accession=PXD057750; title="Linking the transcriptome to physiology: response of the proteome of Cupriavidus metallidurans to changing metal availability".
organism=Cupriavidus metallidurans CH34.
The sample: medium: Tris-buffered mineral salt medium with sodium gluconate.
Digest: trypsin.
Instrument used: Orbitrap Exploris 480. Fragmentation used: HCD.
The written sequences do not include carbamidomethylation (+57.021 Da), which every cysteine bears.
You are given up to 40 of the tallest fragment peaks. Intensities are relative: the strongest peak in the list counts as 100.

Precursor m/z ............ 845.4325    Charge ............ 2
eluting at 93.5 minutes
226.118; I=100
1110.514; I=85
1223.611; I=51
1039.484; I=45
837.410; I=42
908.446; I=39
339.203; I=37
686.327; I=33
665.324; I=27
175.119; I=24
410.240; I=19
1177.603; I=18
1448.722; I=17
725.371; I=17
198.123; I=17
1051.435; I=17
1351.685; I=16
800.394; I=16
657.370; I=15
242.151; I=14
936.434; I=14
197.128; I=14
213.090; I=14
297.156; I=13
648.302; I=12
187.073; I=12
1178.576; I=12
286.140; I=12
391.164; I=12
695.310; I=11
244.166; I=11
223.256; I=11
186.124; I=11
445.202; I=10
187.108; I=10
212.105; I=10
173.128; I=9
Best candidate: AGIPQIAMATAPEYTR
Chance of being right: 99%
Other possibilities: none in contention
PTMs: none; Formula: C74H120N20O23S; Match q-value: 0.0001; Measured neutral mass: 1688.850 Da; Order not shown by the fragments: A1-I3, T10-A11, P12-T15
Fragment assignments: 175.119 -> y1, 198.123 -> int(PQ-28), 226.118 -> int(PQ), 242.151 -> b3, 339.203 -> b4, 410.240 -> int(PQIA), 648.302 -> y5-17, 665.324 -> y5, 837.410 -> y7, 908.446 -> y8, 1039.484 -> y9, 1110.514 -> y10, 1223.611 -> y11, 1448.722 -> y13